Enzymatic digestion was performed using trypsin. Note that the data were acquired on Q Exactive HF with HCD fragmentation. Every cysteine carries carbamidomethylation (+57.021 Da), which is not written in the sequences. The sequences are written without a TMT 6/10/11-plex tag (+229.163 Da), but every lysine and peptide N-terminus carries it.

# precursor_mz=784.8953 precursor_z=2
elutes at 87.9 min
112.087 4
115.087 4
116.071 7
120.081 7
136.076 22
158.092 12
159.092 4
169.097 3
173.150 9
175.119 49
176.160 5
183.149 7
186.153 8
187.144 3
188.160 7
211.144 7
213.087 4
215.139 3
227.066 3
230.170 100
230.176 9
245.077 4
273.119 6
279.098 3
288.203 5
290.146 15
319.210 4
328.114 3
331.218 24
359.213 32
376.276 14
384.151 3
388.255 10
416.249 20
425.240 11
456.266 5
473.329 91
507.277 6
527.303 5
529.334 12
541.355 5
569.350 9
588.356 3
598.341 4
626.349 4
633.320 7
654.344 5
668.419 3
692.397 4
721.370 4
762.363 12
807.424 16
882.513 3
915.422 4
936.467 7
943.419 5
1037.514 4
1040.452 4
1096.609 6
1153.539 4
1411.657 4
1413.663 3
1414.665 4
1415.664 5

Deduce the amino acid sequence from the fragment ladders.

The precursor ion at m/z 784.8953 carries charge 2+, so its neutral mass is 1567.776 Da.

y ladder, starting at 19.018 for water plus a proton, read from the C-terminus:
y1 175.119: +156.101 = R
y2 290.146: +115.027 = D
y(n) 633.320: +343.174 = residues not identified by this step
y(n) 762.363: +129.043 = E
y(n) 1040.452: +278.089 = a gap that may be D + Y, or F + M, or M + M(+15.99) (this step gives no order)
y(n) 1153.539: +113.087 = L/I
How far from the last y ion to MH+? 415.24 = W with the terminal +229.16

Take a proton (1.007) as the start and read the b series from the N-terminus:
b1 416.249: +415.242 = W with the terminal +229.16
b2 529.334: +113.085 = L/I
b3 692.397: +163.063 = Y
b4 807.424: +115.027 = D
b5 936.467: +129.043 = E
b6 1037.514: +101.047 = T

Joining the ladders at b 1037.514 and y 290.146: 242.13 = a gap that may be E + L/I (this step gives no order)

Sequence with mass gaps: WLYDET[242.13]DR. L = Leu or Ile.

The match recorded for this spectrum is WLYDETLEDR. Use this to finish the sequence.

The gap of 242.13 is LE, calculated 242.127.
Total: 1567.772 Da calculated, 1567.776 Da from the precursor.

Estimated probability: 99%
Assigned peaks:
112.087,R-17 immonium
136.076,Y immonium
158.092,y1-17
159.092,W immonium
175.119,y1
230.170,tag ion
273.119,y2-17
290.146,y2
388.255,a1
416.249,b1
529.334,b2
633.320,y5
692.397,b3
762.363,y6
807.424,b4
936.467,b5
1037.514,b6
1040.452,y8
1153.539,y9
Probable second peptide in the scan: EPLVDVVDPK, 2+, precursor 784.97. Ions: y1 376.276, b2 456.266, y2 473.329, b3 569.350, y3 588.356, b4 668.419, b6 882.513, b8 1096.609